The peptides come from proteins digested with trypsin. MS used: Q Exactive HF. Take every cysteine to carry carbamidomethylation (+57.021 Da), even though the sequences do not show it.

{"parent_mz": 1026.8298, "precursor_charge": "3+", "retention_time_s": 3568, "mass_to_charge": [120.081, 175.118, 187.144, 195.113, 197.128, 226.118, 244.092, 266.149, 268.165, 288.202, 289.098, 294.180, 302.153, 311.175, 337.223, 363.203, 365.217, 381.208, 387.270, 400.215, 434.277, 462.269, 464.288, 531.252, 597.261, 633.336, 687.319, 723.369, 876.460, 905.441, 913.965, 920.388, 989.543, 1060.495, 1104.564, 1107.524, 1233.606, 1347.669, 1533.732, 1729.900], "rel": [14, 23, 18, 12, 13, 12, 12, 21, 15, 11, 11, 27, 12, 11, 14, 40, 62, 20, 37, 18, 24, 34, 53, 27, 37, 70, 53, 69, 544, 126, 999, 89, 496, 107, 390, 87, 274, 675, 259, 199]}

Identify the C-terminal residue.
Arginine (R)

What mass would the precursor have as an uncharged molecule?
3077.468 Da, from (m/z − 1.00728) × 3.

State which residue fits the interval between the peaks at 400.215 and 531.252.
Gap 131.037: methionine (M), residue mass 131.040.

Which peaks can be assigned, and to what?
175.118 is y(1) +R; 288.202 is y(2) +I; 387.270 is y(3) +V; 633.336 is y(5) +MD; 876.460 is y(8) +GSV; 989.543 is y(9) +L; 1104.564 is y(10) +D; 1233.606 is y(11) +E; 1347.669 is y(12) +N; 1533.732 is y(14) +SV; 913.965 is y(17)++ +PPV; 400.215 is b(4); 531.252 is b(5) +M; 920.388 is b(8) +TCQ; 905.441 is y(17)-NH3++; 197.128 is b(2)-H2O; 268.165 is b(3)-H2O; 187.144 is a(2); 195.113 is internal-PP; 244.092 is internal-NE; 289.098 is internal-CQ; 294.180 is internal-PPV; 120.081 is immonium F

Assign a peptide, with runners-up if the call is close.
TLANMTCQFANPPVSVNEDLGSVMDVIR, 99%

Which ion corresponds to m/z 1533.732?
The ion y(14) accounts for m/z 1533.732: the last 14 residues (SVNEDLGSVMDVIR), charge 1+.